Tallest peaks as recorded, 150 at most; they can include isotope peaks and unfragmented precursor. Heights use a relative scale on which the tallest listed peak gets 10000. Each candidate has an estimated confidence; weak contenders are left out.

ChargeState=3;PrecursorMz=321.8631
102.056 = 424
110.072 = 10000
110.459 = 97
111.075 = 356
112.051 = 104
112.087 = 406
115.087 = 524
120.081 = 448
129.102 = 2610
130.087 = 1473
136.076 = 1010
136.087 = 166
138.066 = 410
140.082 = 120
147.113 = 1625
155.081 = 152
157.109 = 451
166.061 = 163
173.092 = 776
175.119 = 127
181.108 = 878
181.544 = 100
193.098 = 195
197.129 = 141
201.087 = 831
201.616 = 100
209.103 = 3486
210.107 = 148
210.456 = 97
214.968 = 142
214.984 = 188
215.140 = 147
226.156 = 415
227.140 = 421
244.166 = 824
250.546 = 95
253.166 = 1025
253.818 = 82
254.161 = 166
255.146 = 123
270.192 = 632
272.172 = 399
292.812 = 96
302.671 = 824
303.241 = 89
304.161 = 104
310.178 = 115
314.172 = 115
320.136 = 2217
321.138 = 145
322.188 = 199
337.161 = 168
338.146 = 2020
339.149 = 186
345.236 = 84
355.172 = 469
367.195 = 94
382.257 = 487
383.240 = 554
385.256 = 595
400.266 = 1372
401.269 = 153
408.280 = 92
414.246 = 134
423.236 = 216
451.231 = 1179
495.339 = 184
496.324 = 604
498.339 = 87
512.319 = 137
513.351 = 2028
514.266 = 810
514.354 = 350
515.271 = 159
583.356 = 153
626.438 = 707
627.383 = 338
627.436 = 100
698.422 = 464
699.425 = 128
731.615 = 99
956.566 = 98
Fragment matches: 147.113 [y1+], 244.166 [y2+], 400.266 [y3+], 513.351 [y4+], 626.438 [y5+], 209.103 [b2+], 338.146 [b3+], 451.231 [b4+], 129.102 [y1-H2O+], 130.087 [y1-NH3+], 226.156 [y2-H2O+], 227.140 [y2-NH3+], 382.257 [y3-H2O+], 383.240 [y3-NH3+], 495.339 [y4-H2O+], 496.324 [y4-NH3+], 320.136 [b3-H2O+], 181.108 [a2+], 423.236 [a4+], 173.092 [internal-AE-CO], 201.087 [internal-AE], 254.161 [internal-RP], 270.192 [internal-LR], 314.172 [internal-AEI], 512.319 [internal-EILR], 102.056 [Imm-E], 110.072 [Imm-H], 112.087 [Imm-R-NH3], 111.075 [Imm-H iso1], 210.107 [b2+ iso1], 321.138 [b3-H2O+ iso1], 339.149 [b3+ iso1], 401.269 [y3+ iso1], 514.354 [y4+ iso1], 627.436 [y5+ iso1]
Putative IDs:
#1 HAEILRPK, probability 99%
Modified residues: none; Precursor mass error: +1.4 ppm; Explained intensity: 76%; Cleavages seen: 6 of 7

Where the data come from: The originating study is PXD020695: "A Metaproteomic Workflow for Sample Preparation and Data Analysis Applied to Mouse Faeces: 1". Recorded for this sample: organism: mouse gut metagenome; material: faeces. Protease: trypsin. The measurements used Q Exactive HF as the mass spectrometer and HCD for fragmentation.